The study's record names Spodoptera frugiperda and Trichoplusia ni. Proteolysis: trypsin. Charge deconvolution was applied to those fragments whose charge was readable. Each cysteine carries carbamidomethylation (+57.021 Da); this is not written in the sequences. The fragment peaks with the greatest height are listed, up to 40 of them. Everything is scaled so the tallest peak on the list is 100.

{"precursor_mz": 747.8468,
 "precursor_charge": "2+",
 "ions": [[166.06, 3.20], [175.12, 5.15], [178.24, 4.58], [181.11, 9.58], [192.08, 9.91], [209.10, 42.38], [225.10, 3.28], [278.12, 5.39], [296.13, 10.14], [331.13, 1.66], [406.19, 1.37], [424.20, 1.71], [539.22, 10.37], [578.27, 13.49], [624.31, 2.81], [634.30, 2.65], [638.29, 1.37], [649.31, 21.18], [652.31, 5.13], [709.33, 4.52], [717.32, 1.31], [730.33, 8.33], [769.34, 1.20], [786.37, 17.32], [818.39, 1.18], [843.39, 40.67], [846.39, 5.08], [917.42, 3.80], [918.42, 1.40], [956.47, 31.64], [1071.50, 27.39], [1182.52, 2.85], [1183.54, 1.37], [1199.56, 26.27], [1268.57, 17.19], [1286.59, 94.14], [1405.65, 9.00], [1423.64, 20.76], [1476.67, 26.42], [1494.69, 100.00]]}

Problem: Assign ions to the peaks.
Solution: 175.12: y1+ | 181.11: a2+ | 209.10: b2+ | 225.10: HS internal | 278.12: b3-H2O+ | 296.13: b3+ | 331.13: SQD internal | 406.19: b4-H2O+ | 424.20: b4+ | 539.22: b5+ | 578.27: y5+ | 624.31: a6+ | 634.30: b6-H2O+ | 649.31: y6+ | 652.31: b6+ | 709.33: b7+ | 769.34: y7-NH3+ | 786.37: y7+ | 818.39: a8+ | 843.39: y8+ | 846.39: b8+ | 917.42: b9+ | 956.47: y9+ | 1071.50: y10+ | 1199.56: y11+ | 1268.57: y12-H2O+ | 1286.59: y12+ | 1405.65: y13-H2O+ | 1423.64: y13+ | 1494.69: prec+

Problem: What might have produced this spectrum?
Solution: AHSQDLGHAGSCVR 99%

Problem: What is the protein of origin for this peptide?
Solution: SFRICE_010347 (SFRICE_010347, A0A2H1WSQ8, Spodoptera frugiperda), residues 1674 to 1687 (other genes whose proteins hold it: 2).

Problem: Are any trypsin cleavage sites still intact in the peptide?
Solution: No missed sites.

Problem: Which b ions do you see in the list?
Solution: b2, b3, b4, b5, b6, b7, b8 and b9.

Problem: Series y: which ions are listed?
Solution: y1, y5, y6, y7, y8, y9, y10, y11, y12 and y13.